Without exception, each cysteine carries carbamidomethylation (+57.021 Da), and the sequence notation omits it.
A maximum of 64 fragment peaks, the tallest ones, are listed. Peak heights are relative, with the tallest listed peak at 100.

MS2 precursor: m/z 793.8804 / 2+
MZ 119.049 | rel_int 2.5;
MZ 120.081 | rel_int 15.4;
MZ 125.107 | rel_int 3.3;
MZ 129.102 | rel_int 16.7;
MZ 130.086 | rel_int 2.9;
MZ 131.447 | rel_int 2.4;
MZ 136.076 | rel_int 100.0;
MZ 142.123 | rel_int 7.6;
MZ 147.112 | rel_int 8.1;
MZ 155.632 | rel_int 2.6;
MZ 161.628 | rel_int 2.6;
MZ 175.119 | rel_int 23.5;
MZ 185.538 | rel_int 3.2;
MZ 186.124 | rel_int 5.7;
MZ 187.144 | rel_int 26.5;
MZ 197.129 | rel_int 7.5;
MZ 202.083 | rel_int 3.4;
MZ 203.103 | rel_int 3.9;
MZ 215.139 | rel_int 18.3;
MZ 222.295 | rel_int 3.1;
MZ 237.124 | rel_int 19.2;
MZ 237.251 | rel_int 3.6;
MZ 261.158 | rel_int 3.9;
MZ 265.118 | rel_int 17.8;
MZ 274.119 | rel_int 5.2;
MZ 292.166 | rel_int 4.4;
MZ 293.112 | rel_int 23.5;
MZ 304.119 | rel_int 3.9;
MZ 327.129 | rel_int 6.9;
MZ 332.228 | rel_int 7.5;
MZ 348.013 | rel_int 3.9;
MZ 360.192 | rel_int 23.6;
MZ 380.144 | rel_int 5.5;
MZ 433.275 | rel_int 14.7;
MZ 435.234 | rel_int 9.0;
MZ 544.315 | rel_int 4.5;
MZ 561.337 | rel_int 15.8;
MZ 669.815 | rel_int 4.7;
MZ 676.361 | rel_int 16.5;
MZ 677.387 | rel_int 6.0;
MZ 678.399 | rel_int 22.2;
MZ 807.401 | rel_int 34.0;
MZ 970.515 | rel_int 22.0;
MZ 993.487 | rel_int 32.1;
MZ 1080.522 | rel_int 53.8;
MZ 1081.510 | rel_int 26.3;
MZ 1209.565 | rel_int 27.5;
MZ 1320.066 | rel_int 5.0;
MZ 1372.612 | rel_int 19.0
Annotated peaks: {"147.112": "y1", "332.228": "y3", "433.275": "y4", "561.337": "y5", "676.361": "y6", "807.401": "y7", "993.487": "y8", "1080.522": "y9", "1209.565": "y10", "1372.612": "y11", "215.139": "b2", "129.102": "y1-H2O", "130.086": "y1-NH3", "544.315": "y5-NH3", "197.129": "b2-H2O", "360.192": "b3-H2O", "187.144": "a2", "186.124": "internal GK", "237.124": "internal TY-CO", "265.118": "internal TY", "274.119": "internal SW", "293.112": "internal YE", "380.144": "internal YES", "136.076": "imm. Y", "1081.510": "y9 M+1"}
Possible identities:
- LTYESWMDQTGKK 0.99
Modified residues: none
Precursor error: +1.0 ppm
Matched intensity: 76%
Bonds covered: 10 of 12
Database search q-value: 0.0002
Precursor neutral mass: 1585.746 Da
Residues the ladder does not order: L1-T2, G11-K12

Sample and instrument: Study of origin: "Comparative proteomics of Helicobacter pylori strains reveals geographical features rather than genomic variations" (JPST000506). The sample: organism: Helicobacter pylori. Proteins were digested with trypsin.